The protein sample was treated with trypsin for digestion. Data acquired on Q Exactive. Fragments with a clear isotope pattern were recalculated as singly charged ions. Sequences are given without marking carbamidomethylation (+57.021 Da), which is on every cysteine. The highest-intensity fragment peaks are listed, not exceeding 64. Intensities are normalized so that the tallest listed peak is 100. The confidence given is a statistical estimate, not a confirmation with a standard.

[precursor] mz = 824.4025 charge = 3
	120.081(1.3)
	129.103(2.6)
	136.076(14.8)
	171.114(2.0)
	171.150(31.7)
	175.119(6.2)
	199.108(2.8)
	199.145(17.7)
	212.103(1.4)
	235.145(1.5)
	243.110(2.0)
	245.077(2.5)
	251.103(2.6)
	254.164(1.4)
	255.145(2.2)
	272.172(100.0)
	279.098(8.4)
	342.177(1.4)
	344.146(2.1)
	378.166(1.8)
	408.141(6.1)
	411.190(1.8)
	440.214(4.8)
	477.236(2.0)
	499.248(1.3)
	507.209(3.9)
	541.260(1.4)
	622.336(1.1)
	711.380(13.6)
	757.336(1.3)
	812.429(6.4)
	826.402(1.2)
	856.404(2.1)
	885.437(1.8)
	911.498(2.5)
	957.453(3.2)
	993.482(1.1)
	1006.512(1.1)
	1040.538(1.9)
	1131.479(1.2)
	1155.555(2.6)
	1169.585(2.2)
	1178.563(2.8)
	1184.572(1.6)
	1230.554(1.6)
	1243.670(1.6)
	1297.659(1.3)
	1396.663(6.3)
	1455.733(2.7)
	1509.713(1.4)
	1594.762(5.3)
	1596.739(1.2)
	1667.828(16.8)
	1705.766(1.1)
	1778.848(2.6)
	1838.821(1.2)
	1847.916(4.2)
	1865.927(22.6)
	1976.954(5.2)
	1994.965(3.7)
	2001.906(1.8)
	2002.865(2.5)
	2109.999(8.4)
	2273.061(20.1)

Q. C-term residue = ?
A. Arginine, R.

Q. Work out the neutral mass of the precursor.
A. M = (m/z − 1.00728) × 3 = 2470.186 Da.

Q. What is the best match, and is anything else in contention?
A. VVYDEPTPDGTKEEVTPNLDPR 99%

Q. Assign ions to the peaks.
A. y1 +R at 175.119, y2 +P at 272.172, y6 at 711.380, y7 +T at 812.429, y8 +V at 911.498, y9 +E at 1040.538, y10 +E at 1169.585, y15 at 1667.828, y17 +PT at 1865.927, y18 +E at 1994.965, y19 +D at 2109.999, y20 +Y at 2273.061, b2 +VV at 199.145, b4 +YD at 477.236, y2-H2O at 254.164, y2-NH3 at 255.145, y17-H2O at 1847.916, y18-H2O at 1976.954, a2 at 171.150, int(PT-CO) at 171.114, int(PT) at 199.108, int(PN) at 212.103, int(DE) at 245.077, int(YD-CO) at 251.103, int(YD) at 279.098, int(VYD) at 378.166, int(YDE) at 408.141, int(PTPD) at 411.190, int(PNLD) at 440.214, int(VYDE) at 507.209, Imm-Y at 136.076

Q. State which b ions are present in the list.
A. b2 and b4.

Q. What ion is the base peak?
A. The ion observed at m/z 272.172 is y2. It represents the last 2 residues (PR), charge 1+.